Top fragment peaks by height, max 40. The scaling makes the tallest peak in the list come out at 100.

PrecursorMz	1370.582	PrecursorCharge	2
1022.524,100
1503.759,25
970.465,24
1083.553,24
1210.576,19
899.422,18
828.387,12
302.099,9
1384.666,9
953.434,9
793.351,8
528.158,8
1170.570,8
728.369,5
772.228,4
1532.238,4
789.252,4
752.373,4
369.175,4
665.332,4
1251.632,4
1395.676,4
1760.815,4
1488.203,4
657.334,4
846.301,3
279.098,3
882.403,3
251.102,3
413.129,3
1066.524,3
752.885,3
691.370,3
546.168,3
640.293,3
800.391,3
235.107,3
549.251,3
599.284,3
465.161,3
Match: FSSASK[+57.0215]YAALSVDGEDENEGEDYAE
Match confidence: doubtful
Next best: [+57.0215]-FSSASKYAALSVDGEDENEGEDYAE (doubtful)
The doubt is over which residue is modified.
Annotated peaks (top candidate): {"235.11": "b2+", "665.33": "b6+", "828.39": "b7+", "899.42": "b8+", "970.47": "b9+", "1083.55": "b10+", "1170.57": "b11+", "1384.67": "b13+", "882.40": "b8-NH3+", "953.43": "b9-NH3+", "1066.52": "b10-NH3+", "1251.63": "b12-H2O+", "800.39": "a7+", "302.10": "internal-DGE", "465.16": "internal-GEDY"}

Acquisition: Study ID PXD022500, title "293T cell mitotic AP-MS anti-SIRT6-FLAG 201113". Species of origin: Homo sapiens. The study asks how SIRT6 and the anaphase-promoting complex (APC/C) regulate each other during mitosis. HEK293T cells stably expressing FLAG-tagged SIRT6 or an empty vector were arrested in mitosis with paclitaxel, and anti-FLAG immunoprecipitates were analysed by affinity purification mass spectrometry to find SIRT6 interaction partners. Proteins were cut into peptides with trypsin. Instrument: Q Exactive HF; fragmentation: HCD.